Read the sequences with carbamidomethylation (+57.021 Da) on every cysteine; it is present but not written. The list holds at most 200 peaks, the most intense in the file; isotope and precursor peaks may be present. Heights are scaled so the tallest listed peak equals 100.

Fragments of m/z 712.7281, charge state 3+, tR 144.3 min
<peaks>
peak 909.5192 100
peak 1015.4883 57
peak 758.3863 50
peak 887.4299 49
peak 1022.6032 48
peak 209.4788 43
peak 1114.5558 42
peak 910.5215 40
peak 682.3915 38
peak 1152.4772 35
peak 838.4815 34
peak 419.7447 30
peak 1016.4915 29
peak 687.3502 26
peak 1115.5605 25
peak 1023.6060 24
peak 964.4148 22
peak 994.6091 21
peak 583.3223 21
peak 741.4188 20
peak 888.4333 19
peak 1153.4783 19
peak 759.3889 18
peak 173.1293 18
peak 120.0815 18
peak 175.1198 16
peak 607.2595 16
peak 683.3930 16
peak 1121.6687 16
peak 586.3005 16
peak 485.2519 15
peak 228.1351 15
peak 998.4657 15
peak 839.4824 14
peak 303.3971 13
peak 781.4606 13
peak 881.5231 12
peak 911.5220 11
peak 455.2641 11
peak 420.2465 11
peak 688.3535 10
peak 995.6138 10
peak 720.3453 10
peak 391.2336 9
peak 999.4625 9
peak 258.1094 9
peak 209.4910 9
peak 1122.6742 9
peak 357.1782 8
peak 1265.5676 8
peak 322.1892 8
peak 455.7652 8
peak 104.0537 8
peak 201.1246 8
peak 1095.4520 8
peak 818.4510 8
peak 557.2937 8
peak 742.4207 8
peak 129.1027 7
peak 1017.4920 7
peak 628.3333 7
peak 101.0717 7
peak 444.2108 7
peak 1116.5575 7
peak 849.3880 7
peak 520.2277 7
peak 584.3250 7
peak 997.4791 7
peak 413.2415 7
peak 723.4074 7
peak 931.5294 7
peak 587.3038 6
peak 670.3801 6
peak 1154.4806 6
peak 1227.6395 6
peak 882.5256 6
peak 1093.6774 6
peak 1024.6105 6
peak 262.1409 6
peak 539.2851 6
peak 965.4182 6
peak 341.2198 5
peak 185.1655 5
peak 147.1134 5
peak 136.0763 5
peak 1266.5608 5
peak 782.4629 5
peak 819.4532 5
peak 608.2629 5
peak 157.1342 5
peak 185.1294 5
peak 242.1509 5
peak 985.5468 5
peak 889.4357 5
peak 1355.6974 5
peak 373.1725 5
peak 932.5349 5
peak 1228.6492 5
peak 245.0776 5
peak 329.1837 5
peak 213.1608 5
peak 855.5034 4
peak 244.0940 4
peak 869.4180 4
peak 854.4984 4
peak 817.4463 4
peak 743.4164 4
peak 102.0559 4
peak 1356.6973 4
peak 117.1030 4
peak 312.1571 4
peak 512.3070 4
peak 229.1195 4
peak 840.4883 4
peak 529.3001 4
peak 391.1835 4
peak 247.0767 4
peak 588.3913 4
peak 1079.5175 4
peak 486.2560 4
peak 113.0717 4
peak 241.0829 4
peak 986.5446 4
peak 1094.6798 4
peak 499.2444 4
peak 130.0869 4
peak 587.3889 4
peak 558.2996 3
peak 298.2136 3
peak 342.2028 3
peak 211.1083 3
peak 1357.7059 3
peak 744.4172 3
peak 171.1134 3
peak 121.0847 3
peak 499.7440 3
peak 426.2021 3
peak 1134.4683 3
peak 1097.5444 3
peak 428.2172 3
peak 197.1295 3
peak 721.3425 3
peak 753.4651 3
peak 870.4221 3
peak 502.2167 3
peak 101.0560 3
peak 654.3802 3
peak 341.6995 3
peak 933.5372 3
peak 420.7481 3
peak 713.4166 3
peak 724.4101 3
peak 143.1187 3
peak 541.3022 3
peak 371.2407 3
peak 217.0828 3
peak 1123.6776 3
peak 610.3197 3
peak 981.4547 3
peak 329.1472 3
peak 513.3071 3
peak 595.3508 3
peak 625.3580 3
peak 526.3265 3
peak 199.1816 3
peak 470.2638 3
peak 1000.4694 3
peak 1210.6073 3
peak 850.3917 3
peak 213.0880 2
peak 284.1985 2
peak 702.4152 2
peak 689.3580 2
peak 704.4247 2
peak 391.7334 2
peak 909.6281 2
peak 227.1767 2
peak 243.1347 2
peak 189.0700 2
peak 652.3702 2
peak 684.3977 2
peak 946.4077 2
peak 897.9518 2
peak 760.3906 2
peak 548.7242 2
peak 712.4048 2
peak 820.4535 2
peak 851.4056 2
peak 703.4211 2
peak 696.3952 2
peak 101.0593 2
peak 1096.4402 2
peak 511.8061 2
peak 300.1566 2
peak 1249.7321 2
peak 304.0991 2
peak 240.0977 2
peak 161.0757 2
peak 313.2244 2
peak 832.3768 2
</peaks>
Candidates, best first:
1. RITPDVVGAIVQEATTYFR (prob. 90%)
Elemental formula: C96H154N26O29
Precursor mass error: +11.7 ppm
Explained intensity: 67%
Cleavages seen: 15 of 18
Protein: Leucine-rich PPR motif-containing protein, mitochondrial (bsf, Q9VJ86)
Location: 568-586
Species: Drosophila melanogaster
Assignments: 175.1198 -> y1+, 322.1892 -> y2+, 485.2519 -> y3+, 586.3005 -> y4+, 687.3502 -> y5+, 758.3863 -> y6+, 887.4299 -> y7+, 1015.4883 -> y8+, 1114.5558 -> y9+, 1227.6395 -> y10+, 1355.6974 -> y12+, 371.2407 -> b3+, 583.3223 -> b5+, 682.3915 -> b6+, 341.6995 -> b6++, 781.4606 -> b7+, 391.2336 -> b7++, 838.4815 -> b8+, 419.7447 -> b8++, 909.5192 -> b9+, 455.2641 -> b9++, 1022.6032 -> b10+, 511.8061 -> b10++, 1121.6687 -> b11+, 1249.7321 -> b12+, 869.4180 -> y7-H2O+, 997.4791 -> y8-H2O+, 998.4657 -> y8-NH3+, 499.2444 -> y8-H2O++, 1210.6073 -> y10-NH3+, 817.4463 -> b16-H2O++, 753.4651 -> a7+, 881.5231 -> a9+, 994.6091 -> a10+, 1093.6774 -> a11+, 157.1342 -> int AI-CO, 185.1294 -> int AI, 185.1655 -> int IV-CO, 213.0880 -> int PD, 213.1608 -> int IV, 228.1351 -> int VQ, 240.0977 -> int QE-H2O, 242.1509 -> int GAI, 258.1094 -> int QE, 284.1985 -> int AIV, 312.1571 -> int PDV, 329.1472 -> int QEA, 341.2198 -> int IVQ, 357.1782 -> int VQE, 428.2172 -> int VQEA, 470.2638 -> int IVQE, 539.2851 -> int PDVVGA, 101.0717 -> Imm-Q, 102.0559 -> Imm-E, 120.0815 -> Imm-F, 136.0763 -> Imm-Y, 121.0847 -> Imm-F isotope, 391.7334 -> b7++ isotope, 420.2465 -> b8++ isotope, 420.7481 -> b8++ 2nd isotope, 455.7652 -> b9++ isotope, 486.2560 -> y3+ isotope, 499.7440 -> y8-H2O++ isotope, 584.3250 -> b5+ isotope, 587.3038 -> y4+ isotope, 683.3930 -> b6+ isotope, 684.3977 -> b6+ 2nd isotope, 688.3535 -> y5+ isotope, 689.3580 -> y5+ 2nd isotope, 759.3889 -> y6+ isotope, 760.3906 -> y6+ 2nd isotope, 782.4629 -> b7+ isotope, 839.4824 -> b8+ isotope, 840.4883 -> b8+ 2nd isotope, 870.4221 -> y7-H2O+ isotope, 882.5256 -> a9+ isotope, 888.4333 -> y7+ isotope, 889.4357 -> y7+ 2nd isotope, 910.5215 -> b9+ isotope, 911.5220 -> b9+ 2nd isotope, 995.6138 -> a10+ isotope, 999.4625 -> y8-NH3+ isotope, 1000.4694 -> y8-NH3+ 2nd isotope, 1016.4915 -> y8+ isotope, 1017.4920 -> y8+ 2nd isotope, 1023.6060 -> b10+ isotope, 1024.6105 -> b10+ 2nd isotope, 1094.6798 -> a11+ isotope, 1115.5605 -> y9+ isotope, 1116.5575 -> y9+ 2nd isotope, 1122.6742 -> b11+ isotope, 1123.6776 -> b11+ 2nd isotope, 1228.6492 -> y10+ isotope, 1356.6973 -> y12+ isotope, 1357.7059 -> y12+ 2nd isotope

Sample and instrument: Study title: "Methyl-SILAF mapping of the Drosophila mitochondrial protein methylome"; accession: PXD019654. Material from Drosophila melanogaster was analysed. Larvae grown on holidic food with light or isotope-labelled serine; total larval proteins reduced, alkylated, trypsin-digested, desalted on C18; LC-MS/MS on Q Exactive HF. Cleaved with trypsin. Fragmented by HCD.